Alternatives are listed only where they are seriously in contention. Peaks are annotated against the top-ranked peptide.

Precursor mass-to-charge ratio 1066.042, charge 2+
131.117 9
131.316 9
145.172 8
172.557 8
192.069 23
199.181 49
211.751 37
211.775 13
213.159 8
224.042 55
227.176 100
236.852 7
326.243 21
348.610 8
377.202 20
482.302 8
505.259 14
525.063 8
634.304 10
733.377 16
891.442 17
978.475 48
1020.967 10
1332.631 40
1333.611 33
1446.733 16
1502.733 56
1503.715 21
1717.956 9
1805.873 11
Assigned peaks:
  377.20 y3 +TEK
  505.26 y4 +Q
  634.30 y5 +E
  733.38 y6 +V
  891.44 y8 +GT
  978.48 y9 +S
  1332.63 y13
  1502.73 y15 +GI
  227.18 b2 +IL
  326.24 b3 +V
  482.30 b5-H2O
  199.18 a2
  213.16 internal-LV
Sequences that fit: {"ILVSSEGIN(-17.03)GTVSGTVEQTEK": "70%", "another sequence or form": "30%"}
Precursor neutral mass: 2130.069 Da

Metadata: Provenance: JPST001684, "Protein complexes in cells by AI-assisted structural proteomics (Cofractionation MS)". The analysed material came from Bacillus subtilis subsp. subtilis str. 168. Sample conditions: strain: 168. The enzyme used for digestion was trypsin. MS/MS acquired on Q Exactive.